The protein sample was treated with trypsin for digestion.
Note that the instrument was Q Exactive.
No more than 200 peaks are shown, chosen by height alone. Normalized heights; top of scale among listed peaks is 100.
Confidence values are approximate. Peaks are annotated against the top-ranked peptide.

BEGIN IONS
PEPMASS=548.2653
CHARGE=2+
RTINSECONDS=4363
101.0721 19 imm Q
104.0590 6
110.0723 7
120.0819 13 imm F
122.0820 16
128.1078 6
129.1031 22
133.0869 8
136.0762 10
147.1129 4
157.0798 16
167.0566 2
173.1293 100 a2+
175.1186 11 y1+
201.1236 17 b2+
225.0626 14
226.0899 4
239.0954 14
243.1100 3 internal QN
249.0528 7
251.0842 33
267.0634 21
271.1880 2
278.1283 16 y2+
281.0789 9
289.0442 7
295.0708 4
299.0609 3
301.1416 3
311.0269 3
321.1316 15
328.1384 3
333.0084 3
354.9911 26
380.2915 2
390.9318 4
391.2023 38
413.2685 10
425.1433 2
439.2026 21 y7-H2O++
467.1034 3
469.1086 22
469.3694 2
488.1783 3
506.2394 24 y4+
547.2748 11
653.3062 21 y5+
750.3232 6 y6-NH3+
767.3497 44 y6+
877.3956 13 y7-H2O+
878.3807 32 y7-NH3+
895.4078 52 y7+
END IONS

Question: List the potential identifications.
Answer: SIQNFDICR
Reliability: firm

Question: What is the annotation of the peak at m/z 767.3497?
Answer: At m/z 767.3497 the ion is y6+, which denotes the last 6 residues (NFDICR), charge 1+.

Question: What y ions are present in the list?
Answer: y1, y2, y4, y5, y6 and y7.